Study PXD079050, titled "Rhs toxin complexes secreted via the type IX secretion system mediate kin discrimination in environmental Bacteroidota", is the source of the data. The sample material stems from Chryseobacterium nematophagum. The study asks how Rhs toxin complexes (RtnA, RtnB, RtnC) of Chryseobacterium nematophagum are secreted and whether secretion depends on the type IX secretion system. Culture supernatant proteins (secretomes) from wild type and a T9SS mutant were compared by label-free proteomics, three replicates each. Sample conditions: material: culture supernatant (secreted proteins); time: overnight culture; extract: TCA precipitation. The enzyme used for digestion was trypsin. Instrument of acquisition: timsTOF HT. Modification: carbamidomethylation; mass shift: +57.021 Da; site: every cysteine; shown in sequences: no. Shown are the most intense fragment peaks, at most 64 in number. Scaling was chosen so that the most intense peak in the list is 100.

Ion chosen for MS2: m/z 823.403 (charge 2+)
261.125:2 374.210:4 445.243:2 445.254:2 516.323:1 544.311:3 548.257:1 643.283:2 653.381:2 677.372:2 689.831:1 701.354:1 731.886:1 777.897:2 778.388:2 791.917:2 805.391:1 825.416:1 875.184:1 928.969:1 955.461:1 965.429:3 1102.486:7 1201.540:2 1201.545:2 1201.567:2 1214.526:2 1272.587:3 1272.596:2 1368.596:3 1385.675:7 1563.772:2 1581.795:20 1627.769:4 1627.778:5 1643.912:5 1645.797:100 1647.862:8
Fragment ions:
* 805.391 = y7
* 965.429 = y8
* 1102.486 = y9
* 1201.545 = y10
* 1272.587 = y11
* 1385.675 = y12
* 261.125 = b2
* 374.210 = b3
* 445.243 = b4
* 544.311 = b5
* 1214.526 = b10
* 643.283 = b11 2+
* 1368.596 = b12-H2O
* 516.323 = a5
* 1645.797 = precursor
Ranking:
#1 M[Oxidation]LIAVHCEDEATIK [almost certain, 99%]
Mods: oxidation on M1
Cleavages seen: 8 of 13
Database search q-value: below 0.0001
Organism: Chryseobacterium nematophagum